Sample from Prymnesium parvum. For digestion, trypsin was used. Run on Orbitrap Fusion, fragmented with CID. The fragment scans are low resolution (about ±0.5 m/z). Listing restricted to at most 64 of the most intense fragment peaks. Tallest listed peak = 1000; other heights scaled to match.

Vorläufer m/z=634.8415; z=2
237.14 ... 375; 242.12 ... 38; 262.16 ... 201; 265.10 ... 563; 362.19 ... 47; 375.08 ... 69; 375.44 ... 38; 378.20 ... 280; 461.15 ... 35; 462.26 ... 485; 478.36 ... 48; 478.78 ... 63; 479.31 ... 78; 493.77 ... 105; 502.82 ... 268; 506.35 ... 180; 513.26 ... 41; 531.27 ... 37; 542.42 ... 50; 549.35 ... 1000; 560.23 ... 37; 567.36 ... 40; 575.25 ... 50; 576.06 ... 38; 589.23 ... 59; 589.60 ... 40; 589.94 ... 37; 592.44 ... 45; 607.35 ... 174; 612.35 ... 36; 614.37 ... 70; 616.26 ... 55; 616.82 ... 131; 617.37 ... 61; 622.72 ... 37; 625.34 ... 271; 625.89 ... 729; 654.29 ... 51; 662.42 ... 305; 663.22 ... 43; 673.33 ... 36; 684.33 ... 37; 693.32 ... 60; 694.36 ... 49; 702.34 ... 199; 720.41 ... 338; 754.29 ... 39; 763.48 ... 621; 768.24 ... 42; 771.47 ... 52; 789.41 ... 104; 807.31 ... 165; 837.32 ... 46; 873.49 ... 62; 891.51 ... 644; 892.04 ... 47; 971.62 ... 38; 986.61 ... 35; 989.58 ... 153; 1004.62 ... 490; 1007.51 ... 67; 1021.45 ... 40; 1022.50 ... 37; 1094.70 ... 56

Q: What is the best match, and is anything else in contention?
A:
1. TYIQTLSSISR (confident)

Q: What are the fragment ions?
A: 262.16 (y2) | 462.26 (y4) | 549.35 (y5) | 662.42 (y6) | 763.48 (y7) | 891.51 (y8) | 1004.62 (y9) | 502.82 (y9++) | 265.10 (b2) | 378.20 (b3) | 506.35 (b4) | 607.35 (b5) | 720.41 (b6) | 807.31 (b7) | 1007.51 (b9) | 1094.70 (b10) | 531.27 (y5-H2O) | 873.49 (y8-H2O) | 986.61 (y9-H2O) | 493.77 (y9-H2O++) | 589.23 (b5-H2O) | 702.34 (b6-H2O) | 789.41 (b7-H2O) | 989.58 (b9-H2O) | 237.14 (a2) | 478.36 (a4) | 625.89 (prec-H2O++)

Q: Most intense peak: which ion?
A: Peak m/z 549.35 -> y5: the last 5 residues (SSISR), charge 1+.

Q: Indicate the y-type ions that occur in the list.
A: y2, y4, y5, y6, y7, y8 and y9.

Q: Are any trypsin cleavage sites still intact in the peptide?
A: The peptide contains none.